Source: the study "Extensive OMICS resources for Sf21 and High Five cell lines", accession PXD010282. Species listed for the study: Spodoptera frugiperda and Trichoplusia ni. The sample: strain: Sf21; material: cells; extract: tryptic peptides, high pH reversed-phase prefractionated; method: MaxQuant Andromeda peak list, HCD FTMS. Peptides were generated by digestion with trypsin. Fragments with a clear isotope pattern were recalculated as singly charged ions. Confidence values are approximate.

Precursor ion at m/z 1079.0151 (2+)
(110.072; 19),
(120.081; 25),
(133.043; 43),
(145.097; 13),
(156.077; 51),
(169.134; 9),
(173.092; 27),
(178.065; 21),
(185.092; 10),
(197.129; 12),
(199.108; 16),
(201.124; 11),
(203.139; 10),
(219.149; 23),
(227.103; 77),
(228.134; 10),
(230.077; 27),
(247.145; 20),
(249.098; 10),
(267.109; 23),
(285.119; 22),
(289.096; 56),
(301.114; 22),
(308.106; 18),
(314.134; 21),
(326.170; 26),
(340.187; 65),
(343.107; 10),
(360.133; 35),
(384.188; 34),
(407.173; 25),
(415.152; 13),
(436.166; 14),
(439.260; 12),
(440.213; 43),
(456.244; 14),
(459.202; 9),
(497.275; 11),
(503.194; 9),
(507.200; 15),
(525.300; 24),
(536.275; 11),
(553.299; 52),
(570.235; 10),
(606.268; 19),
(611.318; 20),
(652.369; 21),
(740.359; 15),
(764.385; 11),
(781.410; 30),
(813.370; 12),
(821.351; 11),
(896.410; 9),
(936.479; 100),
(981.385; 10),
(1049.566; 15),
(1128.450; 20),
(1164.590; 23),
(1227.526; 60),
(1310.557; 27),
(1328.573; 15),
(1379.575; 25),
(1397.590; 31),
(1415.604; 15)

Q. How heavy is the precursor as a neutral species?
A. 2156.016 Da, i.e. (m/z − 1.00728) × 2.

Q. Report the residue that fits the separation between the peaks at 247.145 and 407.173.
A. Here the gap is 160.028, a match for cysteine (C) with carbamidomethylation with its residue mass of 160.031.

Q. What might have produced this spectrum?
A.
- VFC[Carbamidomethyl]QAC[Carbamidomethyl]NIDIPVENIVEH: 90%

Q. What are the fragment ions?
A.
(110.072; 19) imm H,
(120.081; 25) imm F,
(133.043; 43) imm C(cam),
(145.097; 13) ?,
(156.077; 51) y1+,
(169.134; 9) ?,
(173.092; 27) ?,
(178.065; 21) ?,
(185.092; 10) ?,
(197.129; 12) ?,
(199.108; 16) ?,
(201.124; 11) ?,
(203.139; 10) ?,
(219.149; 23) a2+,
(227.103; 77) ?,
(228.134; 10) ?,
(230.077; 27) ?,
(247.145; 20) b2+,
(249.098; 10) ?,
(267.109; 23) y2-H2O+,
(285.119; 22) y2+,
(289.096; 56) ?,
(301.114; 22) ?,
(308.106; 18) ?,
(314.134; 21) ?,
(326.170; 26) DIP internal,
(340.187; 65) ?,
(343.107; 10) ?,
(360.133; 35) C[Carbamidomethyl]QA internal,
(384.188; 34) y3+,
(407.173; 25) b3+,
(415.152; 13) ?,
(436.166; 14) FC[Carbamidomethyl]Q internal,
(439.260; 12) ?,
(440.213; 43) PVEN internal,
(456.244; 14) NIDI internal,
(459.202; 9) AC[Carbamidomethyl]NI internal,
(497.275; 11) y4+,
(503.194; 9) C[Carbamidomethyl]NID internal,
(507.200; 15) FC[Carbamidomethyl]QA internal,
(525.300; 24) ?,
(536.275; 11) ?,
(553.299; 52) PVENI internal,
(570.235; 10) ?,
(606.268; 19) b5+,
(611.318; 20) y5+,
(652.369; 21) PVENIV internal,
(740.359; 15) y6+,
(764.385; 11) ?,
(781.410; 30) ?,
(813.370; 12) ?,
(821.351; 11) ?,
(896.410; 9) ?,
(936.479; 100) y8+,
(981.385; 10) ?,
(1049.566; 15) y9+,
(1128.450; 20) ?,
(1164.590; 23) y10+,
(1227.526; 60) ?,
(1310.557; 27) ?,
(1328.573; 15) ?,
(1379.575; 25) ?,
(1397.590; 31) ?,
(1415.604; 15) ?

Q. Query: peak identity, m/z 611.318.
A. The identity of the m/z 611.318 peak is y5+: the last 5 residues (NIVEH), charge 1+.

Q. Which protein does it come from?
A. Uncharacterized protein LOC118270264 (LOC118270264, A0A9R0D6B1, Spodoptera frugiperda), residues 565 to 582; the same sequence is also encoded elsewhere (other genes: 1).

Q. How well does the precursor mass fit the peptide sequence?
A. m/z (calc) = 1079.0088; error = +5.8 ppm.

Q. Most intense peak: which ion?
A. You are looking at y8+ at m/z 936.479, which corresponds to the last 8 residues (PVENIVEH), charge 1+.